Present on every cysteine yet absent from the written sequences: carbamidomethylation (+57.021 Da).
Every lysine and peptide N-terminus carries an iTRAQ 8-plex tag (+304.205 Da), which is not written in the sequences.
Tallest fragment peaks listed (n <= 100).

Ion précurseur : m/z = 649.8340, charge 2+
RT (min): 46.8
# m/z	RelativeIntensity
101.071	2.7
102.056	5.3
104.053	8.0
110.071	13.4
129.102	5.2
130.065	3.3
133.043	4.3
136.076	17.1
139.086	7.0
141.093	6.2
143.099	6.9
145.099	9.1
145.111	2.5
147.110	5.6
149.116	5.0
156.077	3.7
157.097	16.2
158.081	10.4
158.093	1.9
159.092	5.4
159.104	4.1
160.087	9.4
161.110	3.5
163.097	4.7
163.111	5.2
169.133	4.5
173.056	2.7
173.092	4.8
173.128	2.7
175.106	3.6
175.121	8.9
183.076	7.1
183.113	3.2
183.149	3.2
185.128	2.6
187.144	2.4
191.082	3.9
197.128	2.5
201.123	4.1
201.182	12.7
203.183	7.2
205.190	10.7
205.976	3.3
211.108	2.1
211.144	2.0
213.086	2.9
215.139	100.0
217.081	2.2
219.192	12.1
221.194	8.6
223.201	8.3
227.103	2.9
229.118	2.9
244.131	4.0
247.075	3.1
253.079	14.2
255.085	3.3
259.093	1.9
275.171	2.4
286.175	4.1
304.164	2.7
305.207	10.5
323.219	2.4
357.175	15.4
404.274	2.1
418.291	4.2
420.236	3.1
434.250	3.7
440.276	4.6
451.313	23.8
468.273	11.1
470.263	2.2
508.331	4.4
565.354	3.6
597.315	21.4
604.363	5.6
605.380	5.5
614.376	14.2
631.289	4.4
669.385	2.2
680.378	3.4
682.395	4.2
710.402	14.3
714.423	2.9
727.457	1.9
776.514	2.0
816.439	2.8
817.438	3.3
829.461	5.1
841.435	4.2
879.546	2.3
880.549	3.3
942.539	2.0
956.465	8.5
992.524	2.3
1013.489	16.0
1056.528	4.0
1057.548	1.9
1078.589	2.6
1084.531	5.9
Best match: YEIMDGAPV
Posterior probability: 99%
Calculated mass: 1297.6531 Da | Cleavages seen: 7 of 8 | Species: Penaeus vannamei | Measured neutral mass: 1297.653 Da | Stretches of unproven order: P8-V9
Peak identities: 215.139 (y2+), 597.315 (b2+), 136.076 (imm. Y), 1013.489 (b6+), 710.402 (b3+), 468.273 (b1+), 956.465 (b5+), 104.053 (imm. M), 1084.531 (b7+), 102.056 (imm. E), 440.276 (a1+), 841.435 (b4+), 286.175 (y3+), 1056.528 (a7+), 197.128 (y2-H2O+)

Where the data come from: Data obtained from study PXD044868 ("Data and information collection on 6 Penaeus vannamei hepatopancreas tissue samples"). Derived from Penaeus vannamei. Experimental condition: material: hepatopancreas; treatment: white spot syndrome virus infection; time: 12 h post infection. Proteins were cut into peptides with trypsin. The peptides were measured on Q Exactive HF.